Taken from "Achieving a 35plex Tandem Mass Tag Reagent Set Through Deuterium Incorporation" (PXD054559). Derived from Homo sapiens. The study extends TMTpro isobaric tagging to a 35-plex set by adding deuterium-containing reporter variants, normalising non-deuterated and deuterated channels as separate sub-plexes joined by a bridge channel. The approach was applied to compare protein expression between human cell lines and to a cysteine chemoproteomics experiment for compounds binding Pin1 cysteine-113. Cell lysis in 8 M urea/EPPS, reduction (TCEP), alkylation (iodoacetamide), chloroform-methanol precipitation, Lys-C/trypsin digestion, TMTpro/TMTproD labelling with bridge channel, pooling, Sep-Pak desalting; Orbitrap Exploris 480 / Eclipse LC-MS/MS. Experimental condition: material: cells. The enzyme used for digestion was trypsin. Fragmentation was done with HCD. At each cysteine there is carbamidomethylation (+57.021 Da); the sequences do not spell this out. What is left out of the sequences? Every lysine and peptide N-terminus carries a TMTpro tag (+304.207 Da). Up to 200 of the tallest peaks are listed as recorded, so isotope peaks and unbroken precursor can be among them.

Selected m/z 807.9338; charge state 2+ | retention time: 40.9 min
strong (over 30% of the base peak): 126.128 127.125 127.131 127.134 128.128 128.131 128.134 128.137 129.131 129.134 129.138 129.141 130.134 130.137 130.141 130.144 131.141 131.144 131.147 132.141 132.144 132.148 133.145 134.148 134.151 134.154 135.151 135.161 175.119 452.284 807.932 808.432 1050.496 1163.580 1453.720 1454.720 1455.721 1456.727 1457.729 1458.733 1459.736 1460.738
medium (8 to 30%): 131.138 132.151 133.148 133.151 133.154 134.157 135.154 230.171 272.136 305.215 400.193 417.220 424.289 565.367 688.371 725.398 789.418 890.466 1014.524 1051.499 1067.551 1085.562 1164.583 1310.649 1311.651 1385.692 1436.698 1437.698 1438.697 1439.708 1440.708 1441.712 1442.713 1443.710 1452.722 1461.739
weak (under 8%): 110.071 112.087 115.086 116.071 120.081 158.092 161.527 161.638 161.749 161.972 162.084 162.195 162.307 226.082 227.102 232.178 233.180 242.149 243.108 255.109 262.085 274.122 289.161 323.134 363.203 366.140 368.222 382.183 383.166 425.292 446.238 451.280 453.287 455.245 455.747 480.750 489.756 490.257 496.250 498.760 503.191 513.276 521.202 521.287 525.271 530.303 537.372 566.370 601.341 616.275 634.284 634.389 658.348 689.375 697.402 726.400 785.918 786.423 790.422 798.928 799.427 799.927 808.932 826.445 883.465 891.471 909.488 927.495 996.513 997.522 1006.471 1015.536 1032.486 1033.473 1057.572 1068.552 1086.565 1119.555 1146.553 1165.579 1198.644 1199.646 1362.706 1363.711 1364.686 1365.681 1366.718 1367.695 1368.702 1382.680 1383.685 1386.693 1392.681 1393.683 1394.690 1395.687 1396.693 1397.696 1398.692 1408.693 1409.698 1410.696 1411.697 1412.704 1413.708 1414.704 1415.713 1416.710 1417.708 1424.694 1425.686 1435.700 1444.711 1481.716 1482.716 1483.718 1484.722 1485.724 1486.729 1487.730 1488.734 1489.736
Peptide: FICTTSAIQNR [firm]
PTMs: only the fixed ones | Mass error: +0.6 ppm | Share of listed intensity explained: 63% | Cleavages seen: 10 of 10 | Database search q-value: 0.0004 | Taxon: Homo sapiens | Precursor neutral mass: 1613.853 Da | Residues whose order the peaks leave open: none
Ion assignments: 112.087 is Imm-R-NH3; 120.081 is Imm-F; 126.128 is reporter; 127.125 is reporter; 127.131 is reporter; 127.134 is reporter; 128.128 is reporter; 128.131 is reporter; 128.134 is reporter; 128.137 is reporter; 129.131 is reporter; 129.134 is reporter; 129.138 is reporter; 129.141 is reporter; 130.134 is reporter; 130.137 is reporter; 130.141 is reporter; 130.144 is reporter; 131.138 is reporter; 131.141 is reporter; 131.144 is reporter; 131.147 is reporter; 132.141 is reporter; 132.144 is reporter; 132.148 is reporter; 132.151 is reporter; 133.145 is reporter; 133.148 is reporter; 133.151 is reporter; 133.154 is reporter; 134.148 is reporter; 134.151 is reporter; 134.154 is reporter; 134.157 is reporter; 135.151 is reporter; 135.154 is reporter; 135.161 is reporter; 158.092 is y1-NH3; 175.119 is y1; 272.136 is y2-NH3; 289.161 is y2; 305.215 is cleaved tag; 400.193 is y3-NH3; 417.220 is y3; 424.289 is a1; 425.292 is a1 M+1; 452.284 is b1; 453.287 is b1 M+1; 513.276 is y4-NH3; 530.303 is y4; 537.372 is a2; 565.367 is b2; 566.370 is b2 M+1; 601.341 is y5; 688.371 is y6; 689.375 is y6 M+1; 697.402 is a3; 725.398 is b3; 726.400 is b3 M+1; 789.418 is y7; 790.422 is y7 M+1; 798.928 is parent-H2O++; 799.427 is parent-H2O++ M+1; 799.927 is parent-H2O++ M+2; 807.932 is parent++; 808.432 is parent++ M+1; 808.932 is parent++ M+2; 826.445 is b4; 890.466 is y8; 891.471 is y8 M+1; 909.488 is b5-H2O; 927.495 is b5; 996.513 is b6-H2O; 997.522 is b6-H2O M+1; 1014.524 is b6; 1015.536 is b6 M+1; 1032.486 is y9-H2O; 1033.473 is y9-NH3; 1050.496 is y9; 1051.499 is y9 M+1; 1057.572 is a7; 1067.551 is b7-H2O; 1068.552 is b7-H2O M+1; 1085.562 is b7; 1086.565 is b7 M+1; 1146.553 is y10-NH3; 1163.580 is y10; 1164.583 is y10 M+1; 1165.579 is y10 M+2; 1198.644 is b8; 1199.646 is b8 M+1